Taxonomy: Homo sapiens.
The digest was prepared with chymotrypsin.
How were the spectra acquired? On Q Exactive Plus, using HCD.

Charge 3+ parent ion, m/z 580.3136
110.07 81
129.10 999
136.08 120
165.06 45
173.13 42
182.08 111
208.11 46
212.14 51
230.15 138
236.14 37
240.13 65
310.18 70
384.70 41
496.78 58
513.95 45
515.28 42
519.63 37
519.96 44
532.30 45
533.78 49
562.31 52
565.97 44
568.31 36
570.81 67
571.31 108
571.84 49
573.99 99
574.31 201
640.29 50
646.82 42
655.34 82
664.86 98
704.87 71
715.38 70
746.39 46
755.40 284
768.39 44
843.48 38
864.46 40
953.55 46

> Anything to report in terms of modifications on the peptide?
No modification to report.

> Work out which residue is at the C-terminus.
That is tyrosine (Y).

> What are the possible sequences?
TKTVKDAVQKNSEKY
ID confidence: high

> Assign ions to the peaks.
| m/z | ion |
|---|---|
| 182.08 | y1+ |
| 310.18 | y2+ |
| 640.29 | y5+ |
| 768.39 | y6+ |
| 384.70 | y6++ |
| 533.78 | y9++ |
| 655.34 | y11++ |
| 704.87 | y12++ |
| 755.40 | y13++ |
| 230.15 | b2+ |
| 715.38 | b13++ |
| 646.82 | y11-NH3++ |
| 746.39 | y13-H2O++ |
| 212.14 | b2-H2O+ |
| 953.55 | b9-H2O+ |
| 574.31 | precursor-H2O+++ |
| 136.08 | immonium Y |

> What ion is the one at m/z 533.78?
The peak at m/z 533.78 is assigned to y9++, which represents the last 9 residues (AVQKNSEKY), charge 2+.

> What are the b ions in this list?
b2 and b13.

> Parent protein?
Histone acetyltransferase KAT8 (KAT8, Q9H7Z6), residues 112 to 126.